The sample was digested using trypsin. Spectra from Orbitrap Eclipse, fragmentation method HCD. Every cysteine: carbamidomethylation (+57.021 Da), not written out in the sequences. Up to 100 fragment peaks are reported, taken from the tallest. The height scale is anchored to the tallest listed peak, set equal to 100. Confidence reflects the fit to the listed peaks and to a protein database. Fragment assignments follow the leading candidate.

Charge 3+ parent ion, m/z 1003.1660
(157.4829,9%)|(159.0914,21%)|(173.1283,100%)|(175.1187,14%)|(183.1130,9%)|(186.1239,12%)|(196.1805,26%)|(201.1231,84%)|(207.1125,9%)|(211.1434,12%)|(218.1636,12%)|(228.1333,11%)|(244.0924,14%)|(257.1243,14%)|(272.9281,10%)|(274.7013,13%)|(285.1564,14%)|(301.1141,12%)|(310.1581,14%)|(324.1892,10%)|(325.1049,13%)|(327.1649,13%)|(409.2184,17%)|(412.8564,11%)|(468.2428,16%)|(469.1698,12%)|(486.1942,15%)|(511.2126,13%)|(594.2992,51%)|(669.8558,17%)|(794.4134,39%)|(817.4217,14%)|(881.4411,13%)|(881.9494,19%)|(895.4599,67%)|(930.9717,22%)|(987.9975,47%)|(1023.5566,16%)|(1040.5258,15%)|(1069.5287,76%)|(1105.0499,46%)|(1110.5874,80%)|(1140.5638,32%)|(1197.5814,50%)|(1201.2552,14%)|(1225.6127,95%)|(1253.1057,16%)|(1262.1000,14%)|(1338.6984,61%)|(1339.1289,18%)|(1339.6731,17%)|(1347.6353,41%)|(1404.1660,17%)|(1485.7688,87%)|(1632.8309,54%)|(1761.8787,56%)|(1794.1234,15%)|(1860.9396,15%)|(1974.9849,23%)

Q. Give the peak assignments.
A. 175.1187 -> y1, 409.2184 -> y3, 594.2992 -> y5, 794.4134 -> y7, 895.4599 -> y8, 1023.5566 -> y9, 1110.5874 -> y10, 1225.6127 -> y11, 1338.6984 -> y12, 669.8558 -> y12²⁺, 1485.7688 -> y13, 1632.8309 -> y14, 1761.8787 -> y15, 881.4411 -> y15²⁺, 1860.9396 -> y16, 930.9717 -> y16²⁺, 1974.9849 -> y17, 987.9975 -> y17²⁺, 1069.5287 -> y18²⁺, 1105.0499 -> y19²⁺, 1140.5638 -> y20²⁺, 1197.5814 -> y21²⁺, 1262.1000 -> y22²⁺, 1347.6353 -> y24²⁺, 201.1231 -> b2, 1253.1057 -> y22-H2O²⁺, 1339.1289 -> y24-NH3²⁺, 183.1130 -> b2-H2O, 468.2428 -> b5-NH3, 173.1283 -> a2, 244.0924 -> int(NE), 257.1243 -> int(NAA), 285.1564 -> int(IGN), 301.1141 -> int(GNE), 881.9494 -> y15²⁺ M+1

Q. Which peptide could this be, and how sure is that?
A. SLIGNENAAYNVEFFLDSKTSLGQYAR
How sure: confident
Other candidates: nothing close

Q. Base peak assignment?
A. The signal at m/z 173.1283 is annotated a2: the first 2 residues (SL), charge 1+, minus CO.

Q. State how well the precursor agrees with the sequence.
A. The calculated m/z comes out at 1003.1647, for an error of +1.3 ppm.

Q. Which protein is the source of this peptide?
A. Apolipophorins (apolpp, Q9V496), residues 1712 to 1738.

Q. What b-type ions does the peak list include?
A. b2.